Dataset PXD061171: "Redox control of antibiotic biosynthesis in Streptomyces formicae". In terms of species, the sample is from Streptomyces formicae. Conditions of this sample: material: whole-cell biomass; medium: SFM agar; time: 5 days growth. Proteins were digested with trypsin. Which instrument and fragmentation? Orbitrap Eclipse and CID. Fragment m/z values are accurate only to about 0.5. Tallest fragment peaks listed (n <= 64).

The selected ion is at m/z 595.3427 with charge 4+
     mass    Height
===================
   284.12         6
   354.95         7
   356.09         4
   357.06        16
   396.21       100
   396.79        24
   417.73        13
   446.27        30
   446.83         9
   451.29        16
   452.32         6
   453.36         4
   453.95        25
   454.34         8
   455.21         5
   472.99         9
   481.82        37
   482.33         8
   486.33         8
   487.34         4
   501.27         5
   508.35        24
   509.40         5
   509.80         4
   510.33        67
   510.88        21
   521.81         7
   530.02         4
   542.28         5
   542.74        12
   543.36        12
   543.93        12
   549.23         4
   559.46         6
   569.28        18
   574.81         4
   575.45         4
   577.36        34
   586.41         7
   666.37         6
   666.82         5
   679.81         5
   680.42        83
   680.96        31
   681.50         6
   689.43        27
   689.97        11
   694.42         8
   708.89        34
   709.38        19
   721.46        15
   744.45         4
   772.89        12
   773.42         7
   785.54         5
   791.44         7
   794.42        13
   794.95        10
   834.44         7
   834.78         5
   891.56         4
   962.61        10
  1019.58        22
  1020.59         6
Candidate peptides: {"[+304.2071]-YGPVLGAGPGGFPLPWGK[+304.2071]": 0.99}
Chemical formula: C103[13C]14H174N22[15N]4O26; Matched intensity: 56%; Bond coverage: 10 of 17; Precursor neutral mass: 2377.342 Da
Fragment matches: 396.21 y_4++; 446.27 b_6++; 451.29 y_1; 452.32 y_1 iso1; 481.82 b_7++; 508.35 y_2; 509.40 y_2 iso1; 510.33 b_8++; 680.42 y_10++; 689.43 b_12++; 694.42 y_3; 708.89 y_11++; 721.46 b_4; 744.45 y_12++; 772.89 y_13++; 791.44 y_4; 794.42 b_14++; 834.44 b_5; 891.56 b_6; 962.61 b_7; 1019.58 b_8; 1020.59 b_8 iso1